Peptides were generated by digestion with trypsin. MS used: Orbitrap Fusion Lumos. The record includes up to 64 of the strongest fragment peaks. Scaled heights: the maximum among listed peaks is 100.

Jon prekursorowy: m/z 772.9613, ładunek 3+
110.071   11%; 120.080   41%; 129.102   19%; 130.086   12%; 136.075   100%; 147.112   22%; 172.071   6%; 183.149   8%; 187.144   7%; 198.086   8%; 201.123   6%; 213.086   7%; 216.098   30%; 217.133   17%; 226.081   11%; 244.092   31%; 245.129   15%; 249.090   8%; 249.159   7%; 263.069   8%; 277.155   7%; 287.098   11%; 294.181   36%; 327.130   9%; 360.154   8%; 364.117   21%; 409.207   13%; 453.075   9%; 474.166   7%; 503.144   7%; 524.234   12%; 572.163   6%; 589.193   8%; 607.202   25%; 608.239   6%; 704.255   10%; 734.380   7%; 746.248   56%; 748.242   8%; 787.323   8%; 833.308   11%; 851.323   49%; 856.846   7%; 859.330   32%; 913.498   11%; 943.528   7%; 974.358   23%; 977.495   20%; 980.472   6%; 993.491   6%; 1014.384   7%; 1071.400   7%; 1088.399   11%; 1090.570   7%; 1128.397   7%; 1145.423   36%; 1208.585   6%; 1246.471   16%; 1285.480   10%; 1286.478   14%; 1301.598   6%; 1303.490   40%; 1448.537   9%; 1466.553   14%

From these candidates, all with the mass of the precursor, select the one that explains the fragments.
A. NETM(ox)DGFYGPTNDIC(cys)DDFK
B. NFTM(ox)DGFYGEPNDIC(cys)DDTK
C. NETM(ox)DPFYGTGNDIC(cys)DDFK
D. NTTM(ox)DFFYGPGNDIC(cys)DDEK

The answer is C.

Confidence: fairly confident, 90%
Labelled peaks: imm F 120.080, y1-H2O 129.102, y1-NH3 130.086, imm Y 136.075, y1 147.112, internal GN 172.071, internal DP 213.086, a2 216.098, internal PF-CO 217.133, b2-H2O 226.081, b2 244.092, internal PF 245.129, internal TM(ox) 249.090, internal M(ox)D 263.069, y2-NH3 277.155, internal GND 287.098, y2 294.181, b3-H2O 327.130, internal DPF 360.154, internal TM(ox)D 364.117, y3 409.207, internal C(cys)DD 453.075, b4-H2O 474.166, y4 524.234, b5-H2O 589.193, b5 607.202, b6 704.255, y5 746.248, b7-CH4SO 787.323, b7-H2O 833.308, b7 851.323, y6 859.330, y7 974.358, b8 1014.384, b9 1071.400, y8 1088.399, y9-NH3 1128.397, y9 1145.423, y10 1246.471, y11-H2O 1285.480, y11-H2O isotope 1286.478, y11 1303.490, y12-H2O 1448.537, y12 1466.553